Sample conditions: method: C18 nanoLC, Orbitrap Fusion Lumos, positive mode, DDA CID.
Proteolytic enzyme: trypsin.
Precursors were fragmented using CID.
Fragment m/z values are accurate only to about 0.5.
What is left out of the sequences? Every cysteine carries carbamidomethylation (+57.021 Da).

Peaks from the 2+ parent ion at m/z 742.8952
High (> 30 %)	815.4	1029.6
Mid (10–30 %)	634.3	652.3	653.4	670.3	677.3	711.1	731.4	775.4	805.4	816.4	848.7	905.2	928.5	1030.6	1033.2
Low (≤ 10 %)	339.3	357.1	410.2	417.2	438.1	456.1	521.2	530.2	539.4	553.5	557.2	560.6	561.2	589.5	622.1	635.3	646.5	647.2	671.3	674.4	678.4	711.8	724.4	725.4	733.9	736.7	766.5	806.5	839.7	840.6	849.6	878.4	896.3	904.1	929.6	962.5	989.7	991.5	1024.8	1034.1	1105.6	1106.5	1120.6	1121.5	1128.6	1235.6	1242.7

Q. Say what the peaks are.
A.
b3-H2O 339.3
b3 357.1
b4 456.1
b5-H2O 539.4
b5 557.2
y5 589.5
b6-H2O 652.3
b6 670.3
b6 isotope 671.3
p-H2O++ 733.9
y7 815.4
y7 isotope 816.4
b8-H2O 878.4
y8 928.5
y8 isotope 929.6
y9 1029.6
y9 isotope 1030.6
y10 1128.6
y11 1242.7

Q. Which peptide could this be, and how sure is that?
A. ELNVTLPEAEELK
ID confidence: very high
Could also be: none

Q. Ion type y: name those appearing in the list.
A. y5, y7, y8, y9, y10 and y11.

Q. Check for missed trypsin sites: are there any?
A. None present.

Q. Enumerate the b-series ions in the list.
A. b3, b4, b5 and b6.

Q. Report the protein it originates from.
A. Cell division topological specificity factor (minE, P0A736), residues 76 to 88.